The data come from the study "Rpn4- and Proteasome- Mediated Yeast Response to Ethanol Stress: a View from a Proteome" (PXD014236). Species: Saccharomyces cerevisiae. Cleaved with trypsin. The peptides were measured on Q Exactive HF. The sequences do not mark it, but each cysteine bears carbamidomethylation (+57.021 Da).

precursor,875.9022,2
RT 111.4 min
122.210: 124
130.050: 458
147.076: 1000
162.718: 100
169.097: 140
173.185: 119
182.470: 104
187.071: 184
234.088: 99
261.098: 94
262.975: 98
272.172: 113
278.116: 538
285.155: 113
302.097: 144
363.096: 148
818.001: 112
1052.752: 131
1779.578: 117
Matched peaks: 130.050: y1-NH3, 147.076: y1, 187.071: b2, 278.116: y2, 285.155: int. NGL, 302.097: b3, 363.096: int. CSD
Suggested sequence: GEDSLLCSDLVNGLMQ
P(correct): 90%
Elemental formula: C71H119N19O28S2
Precursor mass error: -0.9 ppm
Intensity explained: 66%
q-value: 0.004
Protein match: Coatomer subunit gamma (SEC21, P32074)
Species: Saccharomyces cerevisiae